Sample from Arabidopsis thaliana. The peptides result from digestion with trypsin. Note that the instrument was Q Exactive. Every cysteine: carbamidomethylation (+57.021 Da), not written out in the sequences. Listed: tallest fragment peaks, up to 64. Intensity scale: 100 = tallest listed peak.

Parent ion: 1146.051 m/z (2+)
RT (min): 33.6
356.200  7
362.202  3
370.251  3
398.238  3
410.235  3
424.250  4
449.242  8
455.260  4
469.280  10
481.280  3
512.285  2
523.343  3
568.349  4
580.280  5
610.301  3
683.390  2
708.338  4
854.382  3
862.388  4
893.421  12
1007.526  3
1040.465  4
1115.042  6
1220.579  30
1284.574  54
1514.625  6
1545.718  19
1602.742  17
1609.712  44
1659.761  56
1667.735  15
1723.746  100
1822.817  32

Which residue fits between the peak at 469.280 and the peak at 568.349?
Measured gap 99.069 versus residue mass 99.068: a match to valine (V).

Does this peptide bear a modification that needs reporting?
Yes. Mods: oxidation on M15.

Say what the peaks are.
362.20 → y3
398.24 → b4
449.24 → y4
469.28 → b5
568.35 → b6
580.28 → y5
708.34 → y6
862.39 → y17^2
893.42 → y8
1007.53 → b12
1040.47 → y9
1220.58 → y11-CH4SO
1284.57 → y11
1545.72 → y15-CH4SO
1602.74 → y16-CH4SO
1609.71 → y15
1659.76 → y17-CH4SO
1723.75 → y17
1822.82 → y18

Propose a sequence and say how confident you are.
IGQVAVGGPGGNPFM[Oxidation]GQQMSSQK
Est. probability: 99%

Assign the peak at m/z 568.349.
The signal at m/z 568.349 corresponds to b6, namely the first 6 residues (IGQVAV), charge 1+.